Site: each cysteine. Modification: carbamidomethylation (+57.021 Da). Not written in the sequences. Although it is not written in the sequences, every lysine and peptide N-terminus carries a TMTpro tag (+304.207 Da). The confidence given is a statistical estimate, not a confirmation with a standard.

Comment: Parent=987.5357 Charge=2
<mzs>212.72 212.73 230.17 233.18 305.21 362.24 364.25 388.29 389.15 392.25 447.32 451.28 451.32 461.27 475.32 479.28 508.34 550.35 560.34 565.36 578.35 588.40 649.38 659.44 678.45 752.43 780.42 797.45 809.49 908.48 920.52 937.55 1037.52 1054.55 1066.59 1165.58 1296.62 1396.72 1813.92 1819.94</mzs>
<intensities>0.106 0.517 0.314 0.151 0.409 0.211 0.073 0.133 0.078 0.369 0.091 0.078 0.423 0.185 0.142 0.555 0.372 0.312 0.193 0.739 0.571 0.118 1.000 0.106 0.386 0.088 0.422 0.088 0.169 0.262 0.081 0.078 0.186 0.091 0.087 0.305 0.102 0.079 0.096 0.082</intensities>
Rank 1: SSVAMQEQMLGGK [confident, 99%]
Theoretical neutral mass: 1973.0571 Da | Intensity explained: 77% | Cleavages seen: 12 of 12 | From protein: Neurobeachin (Nbea, A0A8I6AP41) | Protein positions: 529-541 | Order taken from the database: none
Peak assignments: 451.32 [y1], 508.34 [y2], 565.36 [y3], 678.45 [y4], 809.49 [y5], 937.55 [y6], 1066.59 [y7], 1396.72 [y10], 392.25 [b1], 479.28 [b2], 578.35 [b3], 649.38 [b4], 780.42 [b5], 908.48 [b6], 1037.52 [b7], 1165.58 [b8], 1296.62 [b9], 920.52 [y6-NH3], 461.27 [b2-H2O], 560.34 [b3-H2O], 364.25 [a1], 451.28 [a2], 550.35 [a3], 752.43 [a5], 389.15 [int. MQE], 305.21 [whole tag]

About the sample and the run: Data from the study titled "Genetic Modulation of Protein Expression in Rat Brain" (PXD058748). The sample material stems from Rattus norvegicus. Recorded for this sample: material: whole brain. Digestion was done with trypsin. Fragment spectra were generated by HCD and measured on Orbitrap Fusion.